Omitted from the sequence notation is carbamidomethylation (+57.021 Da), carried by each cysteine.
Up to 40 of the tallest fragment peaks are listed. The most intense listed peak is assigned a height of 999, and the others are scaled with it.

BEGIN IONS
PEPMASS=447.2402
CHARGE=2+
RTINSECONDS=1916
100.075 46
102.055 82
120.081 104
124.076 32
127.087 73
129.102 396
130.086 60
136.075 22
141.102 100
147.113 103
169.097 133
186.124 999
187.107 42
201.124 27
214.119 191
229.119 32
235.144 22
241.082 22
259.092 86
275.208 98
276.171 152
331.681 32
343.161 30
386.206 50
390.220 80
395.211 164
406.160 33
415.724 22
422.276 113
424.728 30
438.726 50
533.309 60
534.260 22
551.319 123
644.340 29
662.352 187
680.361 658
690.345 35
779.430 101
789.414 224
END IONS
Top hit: NVEEFKK, probability 99%
Modified residues: none
Cleavages seen: 6 of 6
Protein: Secretory-abundant heat soluble protein 2 (SAHS2, J7MAN2)
Location: 49-55
Taxon: Ramazzottius varieornatus
Observed mass: 892.466 Da
Cleavage: one end was not made by the enzyme
Residues whose order the peaks leave open: none
Matched peaks: 186.124 -> a2, 680.361 -> y5, 129.102 -> y1-H2O, 214.119 -> b2, 662.352 -> y5-H2O, 276.171 -> int(FK), 551.319 -> y4, 422.276 -> y3, 120.081 -> imm(F), 147.113 -> y1, 779.430 -> y6, 275.208 -> y2, 259.092 -> int(EE), 102.055 -> imm(E), 390.220 -> y6++, 533.309 -> y4-H2O, 130.086 -> y1-NH3, 438.726 -> precursor-NH3++, 406.160 -> int(EEF), 331.681 -> y5-H2O++, 229.119 -> int(VE), 343.161 -> b3, 201.124 -> int(VE-CO), 534.260 -> int(EEFK), 241.082 -> int(EE-H2O)

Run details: Organisms in this study: Ramazzottius varieornatus and Hypsibius exemplaris. Sample conditions: material: storage cells; treatment: starved 48 h. Proteins were subjected to digestion with trypsin. MS instrument: Orbitrap Exploris 480 | fragmentation: HCD.